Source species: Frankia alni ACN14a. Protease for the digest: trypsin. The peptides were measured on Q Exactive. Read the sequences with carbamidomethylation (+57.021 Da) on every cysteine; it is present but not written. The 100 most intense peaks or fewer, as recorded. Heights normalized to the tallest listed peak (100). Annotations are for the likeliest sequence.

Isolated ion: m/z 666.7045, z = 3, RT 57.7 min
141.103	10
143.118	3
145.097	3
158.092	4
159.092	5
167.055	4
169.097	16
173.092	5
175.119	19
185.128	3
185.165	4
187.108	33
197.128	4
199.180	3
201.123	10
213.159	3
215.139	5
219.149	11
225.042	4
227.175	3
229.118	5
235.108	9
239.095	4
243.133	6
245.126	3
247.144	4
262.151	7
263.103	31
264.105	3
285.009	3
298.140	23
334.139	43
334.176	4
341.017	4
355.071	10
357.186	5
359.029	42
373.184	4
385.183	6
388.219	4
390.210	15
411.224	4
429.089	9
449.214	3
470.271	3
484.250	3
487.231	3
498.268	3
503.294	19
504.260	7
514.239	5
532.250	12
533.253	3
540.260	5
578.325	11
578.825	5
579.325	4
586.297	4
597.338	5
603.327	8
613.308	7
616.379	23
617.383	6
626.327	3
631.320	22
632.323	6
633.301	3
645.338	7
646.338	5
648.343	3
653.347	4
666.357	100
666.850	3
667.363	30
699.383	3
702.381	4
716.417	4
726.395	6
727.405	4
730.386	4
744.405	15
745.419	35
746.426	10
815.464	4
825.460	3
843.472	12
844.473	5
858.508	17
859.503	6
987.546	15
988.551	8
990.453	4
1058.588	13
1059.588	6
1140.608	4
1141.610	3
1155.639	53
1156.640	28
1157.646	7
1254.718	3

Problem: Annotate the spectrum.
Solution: 175.119 [y1], 262.151 [y2], 390.210 [y3], 503.294 [y4], 616.379 [y5], 745.419 [y6], 858.508 [y7], 987.546 [y8], 1058.588 [y9], 1155.639 [y10], 578.325 [y10^2], 1254.718 [y11], 247.144 [b2], 532.250 [b7], 631.320 [b8], 744.405 [b9], 843.472 [b10], 1140.608 [b13], 158.092 [y1-NH3], 245.126 [y2-NH3], 373.184 [y3-NH3], 514.239 [b7-H2O], 613.308 [b8-H2O], 726.395 [b9-H2O], 825.460 [b10-H2O], 219.149 [a2], 504.260 [a7], 603.327 [a8], 141.103 [internal PA-CO], 169.097 [internal PA], 185.165 [internal VI-CO], 197.128 [internal VP], 199.180 [internal LL-CO], 213.159 [internal VI], 215.139 [internal EI-CO], 227.175 [internal LL], 243.133 [internal EI], 298.140 [internal PAE], 411.224 [internal PAEI], 653.347 [internal PAEIEL], 533.253 [b7+i], 578.825 [y10^2+i], 579.325 [y10^2+2i], 617.383 [y5+i], 632.323 [b8+i], 727.405 [b9-H2O+i], 746.426 [y6+i], 844.473 [b10+i], 988.551 [y8+i], 1059.588 [y9+i], 1141.610 [b13+i], 1156.640 [y10+i], 1157.646 [y10+2i]

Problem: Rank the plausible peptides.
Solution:
- VFGGGGGVIVPAEIELLQSR (very strong, 99%)

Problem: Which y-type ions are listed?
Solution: y1, y2, y3, y4, y5, y6, y7, y8, y9, y10 and y11.

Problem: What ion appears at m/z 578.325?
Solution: It is y10^2 at m/z 578.325: the last 10 residues (PAEIELLQSR), charge 2+.